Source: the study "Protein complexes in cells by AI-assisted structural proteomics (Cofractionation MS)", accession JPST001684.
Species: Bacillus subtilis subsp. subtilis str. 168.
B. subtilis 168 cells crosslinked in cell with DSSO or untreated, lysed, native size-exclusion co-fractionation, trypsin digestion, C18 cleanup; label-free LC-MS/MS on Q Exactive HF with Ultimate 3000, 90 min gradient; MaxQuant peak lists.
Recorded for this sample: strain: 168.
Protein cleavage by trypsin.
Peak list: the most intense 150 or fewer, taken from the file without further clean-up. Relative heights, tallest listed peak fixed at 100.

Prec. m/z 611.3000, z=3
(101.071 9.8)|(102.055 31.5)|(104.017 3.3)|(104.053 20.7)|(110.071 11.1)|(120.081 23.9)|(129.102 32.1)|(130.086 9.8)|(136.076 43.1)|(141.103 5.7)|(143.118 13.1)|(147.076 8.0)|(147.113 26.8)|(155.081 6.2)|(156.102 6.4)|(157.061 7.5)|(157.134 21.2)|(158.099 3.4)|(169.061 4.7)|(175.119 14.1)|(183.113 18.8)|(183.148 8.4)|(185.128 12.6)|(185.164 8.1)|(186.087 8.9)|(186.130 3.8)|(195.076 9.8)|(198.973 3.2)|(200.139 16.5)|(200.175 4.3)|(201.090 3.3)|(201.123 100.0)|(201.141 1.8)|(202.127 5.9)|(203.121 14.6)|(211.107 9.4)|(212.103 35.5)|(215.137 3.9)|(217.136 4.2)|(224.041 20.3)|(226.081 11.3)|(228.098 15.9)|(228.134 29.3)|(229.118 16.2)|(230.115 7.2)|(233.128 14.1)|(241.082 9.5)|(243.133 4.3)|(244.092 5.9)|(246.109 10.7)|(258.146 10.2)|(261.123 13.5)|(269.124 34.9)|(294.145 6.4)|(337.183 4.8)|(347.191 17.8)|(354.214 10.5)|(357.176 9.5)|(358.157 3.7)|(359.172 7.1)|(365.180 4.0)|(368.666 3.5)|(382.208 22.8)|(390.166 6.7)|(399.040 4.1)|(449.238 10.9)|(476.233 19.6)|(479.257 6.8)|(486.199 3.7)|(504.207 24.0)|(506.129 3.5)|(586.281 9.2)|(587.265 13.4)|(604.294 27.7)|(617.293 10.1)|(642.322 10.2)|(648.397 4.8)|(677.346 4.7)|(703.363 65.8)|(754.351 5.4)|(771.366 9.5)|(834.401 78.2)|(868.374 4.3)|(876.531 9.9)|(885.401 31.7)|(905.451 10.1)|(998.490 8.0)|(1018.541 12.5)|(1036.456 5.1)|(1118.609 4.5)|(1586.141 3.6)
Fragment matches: 147.113 is y_1+ | 347.191 is y_3+ | 476.233 is y_4+ | 604.294 is y_5+ | 703.363 is y_6+ | 834.401 is y_7+ | 212.103 is b_2+ | 269.124 is b_3+ | 382.208 is b_4+ | 479.257 is b_5+ | 642.322 is b_6+ | 771.366 is b_7+ | 885.401 is b_8+ | 998.490 is b_9+ | 129.102 is y_1-H2O+ | 130.086 is y_1-NH3+ | 258.146 is y_2-H2O+ | 586.281 is y_5-H2O+ | 587.265 is y_5-NH3+ | 195.076 is b_2-NH3+ | 365.180 is b_4-NH3+ | 868.374 is b_8-NH3+ | 354.214 is a_4+ | 155.081 is int. PG | 200.139 is int. NI-CO | 226.081 is int. EN-H2O | 228.134 is int. NI | 233.128 is int. PY-CO | 244.092 is int. EN | 261.123 is int. PY | 357.176 is int. ENI | 359.172 is int. NIM | 390.166 is int. PYE | 504.207 is int. PYEN | 617.293 is int. PYENI | 101.071 is immonium Q | 102.055 is immonium E | 104.053 is immonium M | 136.076 is immonium Y
Plausible peptides: {"NPGIPYENIMVQEAEK": 0.99}
PTMs: none
Calculated monoisotopic mass: 1830.8822 Da
Mass error: -2.2 ppm
Explained intensity: 59%
Bonds covered: 13 of 15
Source protein: UDP-N-acetylmuramoylalanine--D-glutamate ligase (murD, Q03522)
Location: 80-95